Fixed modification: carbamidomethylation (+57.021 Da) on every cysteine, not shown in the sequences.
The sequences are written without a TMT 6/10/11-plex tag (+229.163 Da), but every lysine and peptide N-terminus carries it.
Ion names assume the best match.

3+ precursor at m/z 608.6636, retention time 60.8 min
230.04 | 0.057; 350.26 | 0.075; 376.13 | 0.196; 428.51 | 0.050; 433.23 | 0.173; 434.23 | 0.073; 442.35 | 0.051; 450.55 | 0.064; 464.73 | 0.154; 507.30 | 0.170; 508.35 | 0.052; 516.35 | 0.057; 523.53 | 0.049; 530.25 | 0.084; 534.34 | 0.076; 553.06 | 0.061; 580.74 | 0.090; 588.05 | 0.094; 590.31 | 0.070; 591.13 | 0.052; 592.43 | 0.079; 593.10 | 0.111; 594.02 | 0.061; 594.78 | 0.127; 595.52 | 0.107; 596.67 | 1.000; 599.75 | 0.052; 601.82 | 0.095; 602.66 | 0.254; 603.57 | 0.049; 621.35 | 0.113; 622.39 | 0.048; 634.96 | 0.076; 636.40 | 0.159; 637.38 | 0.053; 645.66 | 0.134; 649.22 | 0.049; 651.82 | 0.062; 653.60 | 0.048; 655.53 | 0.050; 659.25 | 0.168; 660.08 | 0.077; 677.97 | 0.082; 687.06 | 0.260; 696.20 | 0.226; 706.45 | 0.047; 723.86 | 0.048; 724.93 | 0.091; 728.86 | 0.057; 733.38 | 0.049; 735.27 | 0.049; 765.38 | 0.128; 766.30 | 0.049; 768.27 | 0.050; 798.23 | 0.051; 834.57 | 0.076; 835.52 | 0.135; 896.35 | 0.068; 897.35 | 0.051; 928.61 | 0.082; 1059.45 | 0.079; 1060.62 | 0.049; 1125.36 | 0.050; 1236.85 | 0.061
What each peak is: y1 +K at 376.13 | y2 +M at 507.30 | y3 +E at 636.40 | y4 +E at 765.38 | y5 +M at 896.35 | b4²⁺ at 350.26 | b6 +TQ at 928.61 | b6²⁺ at 464.73 | b7 +M at 1059.45 | b7²⁺ at 530.25 | b8²⁺ +E at 594.78 | b9²⁺ +E at 659.25 | b10²⁺ +M at 724.93 | precursor-H2O³⁺ at 602.66 | y2+i at 508.35 | y3+i at 637.38 | y4+i at 766.30 | b7+i at 1060.62
Ranking:
1) RALETQMEEMK (high, 99%)
Mods: only the fixed ones
Formula: C71[13C]8H136N18[15N]2O24S2
Matched intensity: 31%
Cleavages seen: 6 of 10
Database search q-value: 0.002
Protein's organism: Homo sapiens
Precursor neutral mass: 1822.969 Da

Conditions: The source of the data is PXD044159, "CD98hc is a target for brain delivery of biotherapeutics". Source organism: Homo sapiens. Digestion: trypsin. Fragmentation was carried out by CID, with Orbitrap Fusion as the instrument. Expect fragment mass errors of up to 0.5 m/z.